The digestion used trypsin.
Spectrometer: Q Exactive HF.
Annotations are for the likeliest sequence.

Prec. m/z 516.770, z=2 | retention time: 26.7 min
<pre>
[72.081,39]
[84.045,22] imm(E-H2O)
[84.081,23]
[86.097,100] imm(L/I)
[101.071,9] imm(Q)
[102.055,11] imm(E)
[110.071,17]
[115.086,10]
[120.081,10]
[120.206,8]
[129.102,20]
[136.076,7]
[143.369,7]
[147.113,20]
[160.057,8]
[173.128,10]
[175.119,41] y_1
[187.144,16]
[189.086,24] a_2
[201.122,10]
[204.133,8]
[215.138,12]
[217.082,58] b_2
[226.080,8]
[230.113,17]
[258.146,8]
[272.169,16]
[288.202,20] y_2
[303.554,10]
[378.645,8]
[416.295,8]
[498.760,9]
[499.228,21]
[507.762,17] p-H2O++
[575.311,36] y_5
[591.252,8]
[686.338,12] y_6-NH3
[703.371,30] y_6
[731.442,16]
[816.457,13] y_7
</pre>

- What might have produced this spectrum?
  SEIQSEALR
Estimated confidence: 99%

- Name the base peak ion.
  The ion at m/z 86.097 is imm(L/I), corresponding to the immonium ion of leucine or isoleucine.

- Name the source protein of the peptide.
  tRNA (32-2'-O)-methyltransferase regulator THADA (THADA, A0AAA9T043), residues 1640 to 1648; the same sequence is also encoded elsewhere (other genes: 1).

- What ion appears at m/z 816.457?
  The peak at m/z 816.457 is the ion y_7, which here means the last 7 residues (IQSEALR), charge 1+.